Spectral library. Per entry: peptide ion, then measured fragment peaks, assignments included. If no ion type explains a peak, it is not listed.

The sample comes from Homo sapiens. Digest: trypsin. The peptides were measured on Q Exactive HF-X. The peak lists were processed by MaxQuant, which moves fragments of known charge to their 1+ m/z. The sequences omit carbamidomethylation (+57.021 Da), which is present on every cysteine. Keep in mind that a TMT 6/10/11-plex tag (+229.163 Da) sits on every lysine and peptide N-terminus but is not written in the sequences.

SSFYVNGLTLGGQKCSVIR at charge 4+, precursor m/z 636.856
101.071 | 58 "Q immonium" / 120.081 | 151 "F immonium" / 133.043 | 95 "C(cam) immonium" / 136.076 | 637 "Y immonium" / 172.072 | 131 "internal NG" / 175.119 | 316 "y1+" / 187.145 | 205 "internal LT-CO" / 214.119 | 58 "internal VN" /
215.140 | 66 "internal LT" / 230.171 | 534 "intact tag" / 288.204 | 67 "y2+" / 317.203 | 86 "b1+" / 404.236 | 240 "b2+" / 523.309 | 239 "a3+" / 551.304 | 818 "b3+" / 686.373 | 278 "a4+" /
714.368 | 993 "b4+" / 785.443 | 67 "a5+" / 813.437 | 276 "b5+" / 927.480 | 90 "b6+" / 984.502 | 340 "b7+" / 1176.675 | 169 "y8+" / 1216.670 | 81 "y9-NH3+" / 1233.696 | 999 "y9+" /
1293.712 | 182 "b10-H2O+" / 1346.781 | 506 "y10+" / 1447.829 | 780 "y11+" / 1560.915 | 85 "y12+" / 1617.936 | 174 "y13+" / 1714.959 | 63 "y14-NH3+" / 1731.980 | 163 "y14+"
Posterior probability: 0.99

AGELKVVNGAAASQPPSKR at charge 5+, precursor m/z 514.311
101.071 | 35 "Q immonium" / 143.082 | 29 "internal AA" / 172.072 | 39 "internal NG" / 175.119 | 60 "y1+" / 216.098 | 29 "internal SQ" / 230.171 | 229 "intact tag" / 243.109 | 33 "internal NGA" / 487.272 | 143 "b3+" /
716.463 | 49 "y4+" / 796.490 | 111 "y5-NH3+" / 813.516 | 420 "y5+" / 924.548 | 42 "y6-NH3+" / 929.620 | 141 "a5+" / 939.606 | 41 "b5-H2O+" / 941.575 | 39 "y6+" / 957.616 | 999 "b5+" /
1028.608 | 284 "y7+" / 1028.689 | 180 "a6+" / 1056.684 | 540 "b6+" / 1099.645 | 317 "y8+" / 1127.758 | 41 "a7+" / 1155.753 | 131 "b7+" / 1170.683 | 444 "y9+" / 1241.719 | 52 "y10+" /
1269.796 | 79 "b8+" / 1298.742 | 82 "y11+" / 1308.807 | 32 "b9-H2O+" / 1326.818 | 194 "b9+" / 1369.860 | 38 "a10+" / 1380.829 | 52 "b10-NH3+" / 1397.859 | 69 "b10+" / 1412.785 | 125 "y12+"
Posterior probability: 0.99

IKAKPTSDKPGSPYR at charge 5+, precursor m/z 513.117
158.093 | 120 "y1-NH3+" / 175.119 | 659 "y1+" / 230.171 | 809 "intact tag" / 435.236 | 110 "y3+" / 579.291 | 108 "y5+" / 676.343 | 418 "y6+" / 1033.602 | 734 "y7+" / 1100.815 | 213 "a4+" /
1128.810 | 287 "b4+" / 1433.764 | 448 "y11+" / 1528.971 | 999 "b8+" / 1858.233 | 109 "a9+" / 1886.228 | 397 "b9+" / 2040.304 | 288 "b11+" / 2099.341 | 588 "a12+" / 2109.324 | 291 "b12-H2O+" /
2127.336 | 820 "b12+" / 2219.318 | 140 "y14+"
Posterior probability: 0.99

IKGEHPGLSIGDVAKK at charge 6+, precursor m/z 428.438
110.071 | 72 "H immonium" / 155.082 | 77 "internal PG" / 173.129 | 30 "internal LS-CO" / 201.124 | 21 "internal LS" / 230.171 | 168 "intact tag" / 268.166 | 32 "internal PGL" / 355.198 | 37 "internal PGLS" / 376.277 | 122 "y1+" /
733.535 | 324 "y2+" / 804.573 | 654 "y3+" / 858.583 | 90 "a4+" / 886.578 | 321 "b4+" / 903.641 | 169 "y4+" / 995.643 | 419 "a5+" / 1018.668 | 77 "y5+" / 1023.638 | 999 "b5+" /
1075.691 | 89 "y6+" / 1120.691 | 33 "b6+" / 1177.712 | 451 "b7+" / 1262.801 | 154 "a8+" / 1290.796 | 100 "b8+" / 1349.833 | 51 "a9+" / 1359.818 | 332 "b9-H2O+" / 1377.829 | 170 "b9+" /
1547.936 | 20 "b11+" / 1662.962 | 65 "b12+"
Posterior probability: 0.99